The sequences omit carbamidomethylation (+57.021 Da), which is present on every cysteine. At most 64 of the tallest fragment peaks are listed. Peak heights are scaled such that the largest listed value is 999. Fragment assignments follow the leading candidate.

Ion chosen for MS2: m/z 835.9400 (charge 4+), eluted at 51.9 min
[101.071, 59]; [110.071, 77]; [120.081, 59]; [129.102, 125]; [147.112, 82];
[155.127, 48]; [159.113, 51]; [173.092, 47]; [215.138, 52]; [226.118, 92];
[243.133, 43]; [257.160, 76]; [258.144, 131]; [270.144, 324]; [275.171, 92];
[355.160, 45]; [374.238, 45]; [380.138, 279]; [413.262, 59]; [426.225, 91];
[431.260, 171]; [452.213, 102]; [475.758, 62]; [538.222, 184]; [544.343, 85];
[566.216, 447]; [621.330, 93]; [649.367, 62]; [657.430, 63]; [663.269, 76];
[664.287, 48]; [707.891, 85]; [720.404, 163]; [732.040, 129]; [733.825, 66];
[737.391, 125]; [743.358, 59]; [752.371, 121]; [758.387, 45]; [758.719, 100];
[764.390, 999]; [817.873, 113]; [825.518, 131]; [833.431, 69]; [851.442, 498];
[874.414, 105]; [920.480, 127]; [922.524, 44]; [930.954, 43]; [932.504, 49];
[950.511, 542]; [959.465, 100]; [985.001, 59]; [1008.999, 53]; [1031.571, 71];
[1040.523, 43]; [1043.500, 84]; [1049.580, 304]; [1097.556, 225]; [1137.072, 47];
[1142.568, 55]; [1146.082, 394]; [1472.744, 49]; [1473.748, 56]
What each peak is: imm(Q) 101.071; imm(H) 110.071; y1-H2O 129.102; y1 147.112; internal-TL 215.138; internal-PQ 226.118; y2-H2O 257.160; y2-NH3 258.144; y2 275.171; internal-PQE 355.160; y3 374.238; y8²⁺ 413.262; b8²⁺ 426.225; y4 431.260; internal-PPQE 452.213; b9²⁺ 475.758; y5 544.343; internal-PTHTLA 621.330; b6 649.367; y6 657.430; b7 720.404; y20³⁺ 732.040; y21³⁺ 764.390; y8 825.518; b8-H2O 833.431; b8 851.442; y17²⁺ 920.480; b9-H2O 932.504; b9 950.511; y18²⁺ 985.001; b10-H2O 1031.571; y19-NH3²⁺ 1040.523; b10 1049.580; y20²⁺ 1097.556; y21-H2O²⁺ 1137.072; y21²⁺ 1146.082
Best match: VPTHTLAMVVPPQEPDRTSQENSPALLGVQK picked at isotope +1
Confidence: 90%
Modifications: none | Calculated monoisotopic mass: 3338.7293 Da | Matched intensity: 65% | Bonds covered: 15 of 30 | Measured neutral mass: 3339.731 Da (M+1 peak)

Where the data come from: The sample derives from Homo sapiens. The sample: strain: HEK293; material: cells; extract: total proteome; method: SILAC labelling; fraction: 03. Protein cleavage by trypsin. Tandem mass spectra were obtained by HCD.